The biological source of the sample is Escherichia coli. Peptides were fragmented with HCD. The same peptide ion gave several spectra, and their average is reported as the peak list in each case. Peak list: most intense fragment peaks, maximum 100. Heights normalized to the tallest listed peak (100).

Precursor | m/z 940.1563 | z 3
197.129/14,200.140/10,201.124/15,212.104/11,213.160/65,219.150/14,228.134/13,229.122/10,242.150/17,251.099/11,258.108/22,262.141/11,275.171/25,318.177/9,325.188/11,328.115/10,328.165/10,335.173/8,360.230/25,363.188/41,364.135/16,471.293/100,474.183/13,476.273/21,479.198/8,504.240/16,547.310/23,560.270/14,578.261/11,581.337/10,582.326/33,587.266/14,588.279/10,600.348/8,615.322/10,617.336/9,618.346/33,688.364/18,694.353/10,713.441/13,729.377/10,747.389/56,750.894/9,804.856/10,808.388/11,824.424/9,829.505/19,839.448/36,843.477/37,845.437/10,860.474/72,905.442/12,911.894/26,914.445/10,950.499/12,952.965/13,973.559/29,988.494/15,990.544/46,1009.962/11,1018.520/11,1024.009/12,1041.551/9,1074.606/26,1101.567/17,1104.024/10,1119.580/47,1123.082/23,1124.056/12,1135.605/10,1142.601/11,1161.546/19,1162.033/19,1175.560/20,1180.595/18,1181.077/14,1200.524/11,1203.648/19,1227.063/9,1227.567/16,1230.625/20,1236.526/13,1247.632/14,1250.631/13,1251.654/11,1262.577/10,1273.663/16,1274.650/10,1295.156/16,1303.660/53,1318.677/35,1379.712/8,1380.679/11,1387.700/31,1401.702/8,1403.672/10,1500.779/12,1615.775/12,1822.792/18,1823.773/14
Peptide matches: {"IVFVDVRPDTMNIDETLIEAAITDK": "55%", "IVFVDVRPDTMNIN[+0.9840]ETLIEAAITDK": "30%"}
Ion assignments, assuming the first: 860.474: y8, 213.160: b2, 747.389: y7, 1303.660: y23++, 363.188: y3, 1318.677: y12, 618.346: y6, 1387.700: b12, 973.559: y9, 1074.606: y10, 360.230: b3, 1123.082: y20++, 547.310: y5, 476.273: y4, 829.505: b7, 1203.648: y11, 1180.595: y21++, 1273.663: b11, 1295.156: y23-NH3++, 201.124: internal ID-CO, 228.134: internal NI, 1500.779: b13, 262.141: y2, 694.353: b12++, 729.377: y7-H2O, 229.122: internal ID, 1274.650: b11 M+1, 200.140: internal NI-CO, 914.445: b16-H2O++, 750.894: b13++